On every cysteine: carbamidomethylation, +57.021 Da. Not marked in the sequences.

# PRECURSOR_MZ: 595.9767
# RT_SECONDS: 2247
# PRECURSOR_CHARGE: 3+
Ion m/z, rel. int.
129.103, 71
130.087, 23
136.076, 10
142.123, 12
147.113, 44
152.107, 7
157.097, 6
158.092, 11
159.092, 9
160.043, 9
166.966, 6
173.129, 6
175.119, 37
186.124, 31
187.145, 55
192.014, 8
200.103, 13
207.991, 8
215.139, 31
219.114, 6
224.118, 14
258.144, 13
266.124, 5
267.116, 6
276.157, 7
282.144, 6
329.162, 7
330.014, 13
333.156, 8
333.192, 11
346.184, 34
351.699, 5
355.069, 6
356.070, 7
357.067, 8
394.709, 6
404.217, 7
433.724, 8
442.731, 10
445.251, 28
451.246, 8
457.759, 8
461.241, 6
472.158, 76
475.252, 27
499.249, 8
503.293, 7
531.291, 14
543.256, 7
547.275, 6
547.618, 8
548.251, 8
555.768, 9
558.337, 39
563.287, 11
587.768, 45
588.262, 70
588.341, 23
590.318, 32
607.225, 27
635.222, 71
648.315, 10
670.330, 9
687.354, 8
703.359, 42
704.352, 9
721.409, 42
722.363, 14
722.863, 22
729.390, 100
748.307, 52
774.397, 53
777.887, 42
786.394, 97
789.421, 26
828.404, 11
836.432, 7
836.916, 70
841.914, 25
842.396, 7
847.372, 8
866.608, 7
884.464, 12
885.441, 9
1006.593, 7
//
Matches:
  LTQERGQAQADLAQEK: 0.99
Theoretical neutral mass: 1784.9017 Da | Matched intensity: 38% | Bond coverage: 11 of 15 | Source protein: Nuclear mitotic apparatus protein 1 (Numa1, E9Q7G0) | Taxon: Mus musculus
Assigned peaks:
* 147.113 = y1
* 276.157 = y2
* 404.217 = y3
* 475.252 = y4
* 588.341 = y5
* 703.359 = y6
* 774.397 = y7
* 722.363 = y13++
* 786.394 = y14++
* 836.916 = y15++
* 215.139 = b2
* 884.464 = b8
* 442.731 = b8++
* 129.103 = y1-H2O
* 130.087 = y1-NH3
* 258.144 = y2-H2O
* 885.441 = y8-NH3
* 777.887 = y14-NH3++
* 828.404 = y15-NH3++
* 433.724 = b8-H2O++
* 187.145 = a2
* 722.863 = y13++ 13C

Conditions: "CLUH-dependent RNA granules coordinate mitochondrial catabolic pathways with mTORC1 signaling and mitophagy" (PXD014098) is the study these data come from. The sample is from Mus musculus. Sample details: material: primary hepatocytes; genotype: liver-specific Cluh knockout. Cleaved with trypsin. The mass spectrometer used was Q Exactive, with HCD as the fragmentation method.